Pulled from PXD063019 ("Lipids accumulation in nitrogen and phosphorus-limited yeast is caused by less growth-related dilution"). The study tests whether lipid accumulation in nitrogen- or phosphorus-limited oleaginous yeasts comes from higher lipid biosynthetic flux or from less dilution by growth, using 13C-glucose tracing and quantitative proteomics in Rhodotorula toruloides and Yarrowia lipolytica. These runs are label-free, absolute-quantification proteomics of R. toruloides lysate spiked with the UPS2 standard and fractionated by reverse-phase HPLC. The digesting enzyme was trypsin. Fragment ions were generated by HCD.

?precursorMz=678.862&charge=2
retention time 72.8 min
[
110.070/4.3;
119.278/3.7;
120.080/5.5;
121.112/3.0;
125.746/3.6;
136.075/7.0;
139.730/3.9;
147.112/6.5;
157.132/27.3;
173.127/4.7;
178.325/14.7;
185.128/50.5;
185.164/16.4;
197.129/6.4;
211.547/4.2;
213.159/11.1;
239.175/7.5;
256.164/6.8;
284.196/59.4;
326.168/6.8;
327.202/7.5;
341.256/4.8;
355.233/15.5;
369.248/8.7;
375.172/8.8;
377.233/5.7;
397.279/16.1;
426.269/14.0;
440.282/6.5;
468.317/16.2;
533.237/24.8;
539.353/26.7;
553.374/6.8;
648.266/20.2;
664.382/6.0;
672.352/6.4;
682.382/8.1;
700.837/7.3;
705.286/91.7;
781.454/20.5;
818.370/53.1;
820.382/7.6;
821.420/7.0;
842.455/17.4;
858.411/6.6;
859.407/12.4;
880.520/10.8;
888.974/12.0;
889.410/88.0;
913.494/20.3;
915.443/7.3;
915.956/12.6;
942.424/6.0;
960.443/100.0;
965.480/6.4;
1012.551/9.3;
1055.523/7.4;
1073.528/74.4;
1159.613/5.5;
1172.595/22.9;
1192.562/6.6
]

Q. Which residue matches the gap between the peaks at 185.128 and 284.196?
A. A residue mass of 99.068, that of valine (V), matches the observed gap of 99.068.

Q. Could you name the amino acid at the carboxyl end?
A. Lysine, written K.

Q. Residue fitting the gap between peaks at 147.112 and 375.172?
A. Here the gap is 228.060, a match for cysteine (C) with N-ethylmaleimide with its residue mass of 228.057.

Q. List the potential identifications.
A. ALVLAALGN(deam)GTC(nem)K (near certain, 99%)

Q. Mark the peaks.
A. 147.112 y1, 375.172 y2, 533.237 y4, 648.266 y5, 705.286 y6, 818.370 y7, 889.410 y8, 960.443 y9, 1073.528 y10, 1172.595 y11, 185.128 b2, 284.196 b3, 397.279 b4, 468.317 b5, 539.353 b6, 942.424 y9-H2O, 1055.523 y10-H2O, 157.132 a2, 185.164 int LV-CO, 213.159 int LV, 256.164 int LAA, 355.233 int VLAA, 369.248 int LAAL

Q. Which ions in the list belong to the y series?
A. y1, y2, y4, y5, y6, y7, y8, y9, y10 and y11.

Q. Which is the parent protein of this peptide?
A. Pentafunctional AROM polypeptide (RHTO0S_08e04588g, A0A061B2K6, Rhodotorula toruloides), residues 430 to 442 (not unique: other genes encoding it, 2).